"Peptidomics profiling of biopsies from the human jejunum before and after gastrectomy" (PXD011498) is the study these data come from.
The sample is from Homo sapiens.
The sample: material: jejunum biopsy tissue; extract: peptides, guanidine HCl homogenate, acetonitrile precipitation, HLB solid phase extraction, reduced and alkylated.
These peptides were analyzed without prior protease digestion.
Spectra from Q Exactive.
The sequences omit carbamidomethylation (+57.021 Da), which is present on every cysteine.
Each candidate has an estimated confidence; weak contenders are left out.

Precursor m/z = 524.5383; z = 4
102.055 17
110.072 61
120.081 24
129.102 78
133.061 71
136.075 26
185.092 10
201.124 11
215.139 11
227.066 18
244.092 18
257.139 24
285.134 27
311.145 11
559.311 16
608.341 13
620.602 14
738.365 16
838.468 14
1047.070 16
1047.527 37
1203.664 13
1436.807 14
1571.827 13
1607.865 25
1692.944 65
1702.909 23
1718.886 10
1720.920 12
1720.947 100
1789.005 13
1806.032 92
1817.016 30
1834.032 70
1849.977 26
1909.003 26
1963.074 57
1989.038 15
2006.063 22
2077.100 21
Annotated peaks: 102.055 -> imm E; 110.072 -> imm H; 120.081 -> imm F; 133.061 -> y1; 244.092 -> y2-18; 257.139 -> a2; 285.134 -> b2; 559.311 -> b9-18^2; 1607.865 -> b13; 1692.944 -> a14; 1720.947 -> b14; 1806.032 -> a15; 1817.016 -> b15-17; 1834.032 -> b15; 1963.074 -> b16
Putative IDs:
1. HFLLNRPKEEKSQLLEN, 90%
Modifications: none
Theoretical neutral mass: 2094.1222 Da
Cleavages seen: 5 of 16